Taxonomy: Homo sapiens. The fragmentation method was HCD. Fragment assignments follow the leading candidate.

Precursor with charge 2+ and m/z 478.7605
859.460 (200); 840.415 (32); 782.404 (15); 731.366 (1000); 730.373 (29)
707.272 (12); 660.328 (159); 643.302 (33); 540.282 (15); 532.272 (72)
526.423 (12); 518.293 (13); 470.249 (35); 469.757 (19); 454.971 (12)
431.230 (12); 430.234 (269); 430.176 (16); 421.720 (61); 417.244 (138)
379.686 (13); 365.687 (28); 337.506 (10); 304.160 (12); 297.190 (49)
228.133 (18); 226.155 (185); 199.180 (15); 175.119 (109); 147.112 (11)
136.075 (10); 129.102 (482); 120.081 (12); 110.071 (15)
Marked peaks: y1 at 175.119, y2 at 304.160, y3 at 417.244, y4 at 532.272, y5 at 660.328, y6 at 731.366, y7 at 859.460, y7^2+ at 430.234, b2 at 226.155, b3 at 297.190, b5 at 540.282, b7 at 782.404, y5-NH3 at 643.302, y7-NH3^2+ at 421.720, precursor-H2O^2+ at 469.757, precursor-NH3^2+ at 470.249
Possible sequences:
- PKAQDLER (0.99)
Modifications: none
Monoisotopic mass: 955.5087 Da
Mass error: -2.3 ppm
Explained intensity: 76%
Protein: Oncostatin-M (OSM, P13725)
Taxon: Homo sapiens
Stretches of unproven order: none